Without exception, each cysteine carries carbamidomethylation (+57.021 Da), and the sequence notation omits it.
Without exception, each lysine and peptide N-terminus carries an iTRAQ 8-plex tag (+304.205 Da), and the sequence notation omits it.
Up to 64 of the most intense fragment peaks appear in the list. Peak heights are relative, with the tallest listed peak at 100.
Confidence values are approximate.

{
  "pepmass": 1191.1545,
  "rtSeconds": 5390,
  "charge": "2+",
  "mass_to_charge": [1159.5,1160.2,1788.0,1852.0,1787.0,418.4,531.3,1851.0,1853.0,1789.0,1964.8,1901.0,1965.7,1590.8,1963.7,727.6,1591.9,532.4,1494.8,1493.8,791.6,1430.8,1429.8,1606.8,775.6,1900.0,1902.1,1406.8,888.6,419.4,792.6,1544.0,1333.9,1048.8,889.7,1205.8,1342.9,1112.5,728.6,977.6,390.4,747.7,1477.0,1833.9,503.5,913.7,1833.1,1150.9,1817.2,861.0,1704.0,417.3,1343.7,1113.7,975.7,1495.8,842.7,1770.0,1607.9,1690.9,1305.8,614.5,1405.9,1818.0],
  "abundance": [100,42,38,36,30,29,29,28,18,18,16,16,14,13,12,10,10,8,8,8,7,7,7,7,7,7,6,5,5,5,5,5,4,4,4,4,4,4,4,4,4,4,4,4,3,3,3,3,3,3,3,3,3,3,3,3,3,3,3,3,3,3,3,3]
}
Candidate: ILPFLSTEQAADILM(ox)ATAR
ID confidence: 99%
Formula: C99[13C]7H177N26[15N]O32S; Calculated mass: 2380.2979 Da; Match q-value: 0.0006; From protein: Protein PAT1 homolog 1 (Patl1, B5DF93); Protein positions: 600-618; Neutral mass: 2380.294 Da; Order taken from the database: I1-L2, P3-F4, T7-E8, A11-D12, M15-R19
Peak labels:
1159.5  y11-NH3
1852.0  y17+i
418.4  b1 or y4
531.3  b2
1851.0  y17
1590.8  b12
1591.9  b12+i
532.4  b2+i
1494.8  y14+i
1493.8  y14
791.6  y7
1606.8  y15
775.6  b4
1406.8  y13
888.6  b5
1333.9  b9
1205.8  b8
977.6  y9
390.4  a1
503.5  a2
1833.1  y17-H2O
1817.2  b14
1704.0  b13
975.7  b6
1607.9  y15+i
1818.0  b14+i

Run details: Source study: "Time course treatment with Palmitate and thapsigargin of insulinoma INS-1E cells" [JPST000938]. Taxonomy: Rattus rattus. Recorded for this sample: material: INS-1E insulinoma cells; strain: INS-1E. The protease used was trypsin. Measured on LTQ Orbitrap Velos (CID). Fragment masses are of low resolution, good to about 0.5 m/z.